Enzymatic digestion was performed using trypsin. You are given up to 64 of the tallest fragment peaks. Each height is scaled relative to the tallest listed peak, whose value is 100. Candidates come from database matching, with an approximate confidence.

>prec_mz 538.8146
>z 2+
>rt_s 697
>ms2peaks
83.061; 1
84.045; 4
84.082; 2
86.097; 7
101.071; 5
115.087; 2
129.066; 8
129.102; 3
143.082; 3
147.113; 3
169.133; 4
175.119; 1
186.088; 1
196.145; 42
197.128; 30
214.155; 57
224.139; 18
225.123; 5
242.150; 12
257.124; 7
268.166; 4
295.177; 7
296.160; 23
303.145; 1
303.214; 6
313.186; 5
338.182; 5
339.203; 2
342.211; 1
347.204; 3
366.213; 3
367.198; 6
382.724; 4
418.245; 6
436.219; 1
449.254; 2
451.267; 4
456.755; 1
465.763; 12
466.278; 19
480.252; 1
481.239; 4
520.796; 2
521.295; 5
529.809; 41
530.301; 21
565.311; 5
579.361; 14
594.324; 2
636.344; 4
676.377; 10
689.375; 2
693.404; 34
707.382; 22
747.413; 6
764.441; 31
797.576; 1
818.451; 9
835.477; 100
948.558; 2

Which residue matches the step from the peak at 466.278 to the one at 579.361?
The observed gap, 113.083, agrees with the residue mass of leucine or isoleucine (L/I), 113.084.

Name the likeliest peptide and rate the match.
QIAANIYRK (99%)

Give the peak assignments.
  84.05 imm(Q-NH3)
  84.08 imm(K-NH3)
  86.10 imm(L/I)
  101.07 a1
  115.09 internal AA-CO
  129.10 y1-H2O
  143.08 internal AA
  147.11 y1
  186.09 internal AN
  214.16 a2
  224.14 b2-H2O
  225.12 b2-NH3
  242.15 b2
  257.12 internal AAN
  295.18 b3-H2O
  296.16 b3-NH3
  303.21 y2
  313.19 b3
  347.20 y5++
  366.21 b4-H2O
  367.20 b4-NH3
  382.72 y6++
  418.25 y7++
  449.25 y3-NH3
  456.76 b8-H2O++
  465.76 b8++
  466.28 y3
  480.25 b5-H2O
  481.24 b5-NH3
  529.81 precursor-H2O++
  530.30 precursor-NH3++
  579.36 y4
  594.32 b6-NH3
  676.38 y5-NH3
  693.40 y5
  747.41 y6-NH3
  764.44 y6
  818.45 y7-NH3
  835.48 y7
  948.56 y8

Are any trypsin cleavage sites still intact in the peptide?
1, located after R8.

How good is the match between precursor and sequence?
By calculation the m/z is 538.8142, which means an error of +0.8 ppm.